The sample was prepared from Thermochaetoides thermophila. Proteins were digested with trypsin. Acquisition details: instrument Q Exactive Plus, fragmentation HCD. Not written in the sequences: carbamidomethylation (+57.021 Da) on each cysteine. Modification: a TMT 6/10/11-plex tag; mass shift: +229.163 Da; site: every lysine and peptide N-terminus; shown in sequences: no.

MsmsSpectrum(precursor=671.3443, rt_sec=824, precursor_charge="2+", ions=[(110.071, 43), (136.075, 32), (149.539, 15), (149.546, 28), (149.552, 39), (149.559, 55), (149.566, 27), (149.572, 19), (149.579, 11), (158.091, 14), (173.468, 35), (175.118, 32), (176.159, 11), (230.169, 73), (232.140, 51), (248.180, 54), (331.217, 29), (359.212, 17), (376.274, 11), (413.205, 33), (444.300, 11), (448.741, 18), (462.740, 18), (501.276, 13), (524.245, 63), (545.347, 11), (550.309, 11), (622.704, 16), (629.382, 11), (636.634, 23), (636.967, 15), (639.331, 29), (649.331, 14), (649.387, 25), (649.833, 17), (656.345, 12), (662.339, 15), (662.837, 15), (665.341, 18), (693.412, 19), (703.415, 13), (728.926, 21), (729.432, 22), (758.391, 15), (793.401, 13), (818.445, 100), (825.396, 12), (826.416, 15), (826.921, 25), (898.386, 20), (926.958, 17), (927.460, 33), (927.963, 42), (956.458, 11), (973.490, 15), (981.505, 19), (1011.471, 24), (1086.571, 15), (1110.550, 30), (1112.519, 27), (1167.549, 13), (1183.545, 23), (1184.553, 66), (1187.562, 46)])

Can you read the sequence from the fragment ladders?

Precursor m/z 671.3443, charge 2+, neutral mass 1340.674 Da.

Take water plus a proton (19.018) as the start and read the y series from the C-terminus:
y1 175.118: +156.100 = R
y2 232.140: +57.022 = G
y4 524.245: +292.105 = perhaps E + Y (order unknown)
y? 898.386: +374.141 = a gap (residues unknown)
y? 1011.471: +113.085 = L/I
From the last y ion up to MH+: 330.21 = T with the terminal +229.16

The b ladder begins at 1.007 (a proton) and is read from the N-terminus:
b1 331.217: +330.210 = T with the terminal +229.16
b2 444.300: +113.083 = L/I
b3 545.347: +101.047 = T
b5 703.415: +158.068 = perhaps A + S, or G + T (order unknown)
b6 818.445: +115.030 = D
b7 981.505: +163.060 = Y
b8 1110.550: +129.045 = E
Between the last b ion and the whole peptide (MH+ - H2O): 213.12 = perhaps G + R, or N + V (order unknown)

Putting the steps together: TLT[158.068]DYEGR. This is not a full sequence. Mass does not tell L from I, so L stands for either.

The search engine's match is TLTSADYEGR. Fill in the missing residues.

- SA: calculated 158.069, observed 158.068
Its calculated mass is 1340.677 Da, and the precursor gives 1340.674.

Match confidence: very strong
Peak labels:
136.08,imm. Y
158.09,y1-NH3
175.12,y1
230.17,intact tag
232.14,y2
331.22,b1
444.30,b2
524.25,y4
545.35,b3
662.34,prec-H2O(2+)
662.84,prec-H2O(2+) iso1
703.42,b5
818.45,b6
898.39,y8
981.51,b7
1011.47,y9
1110.55,b8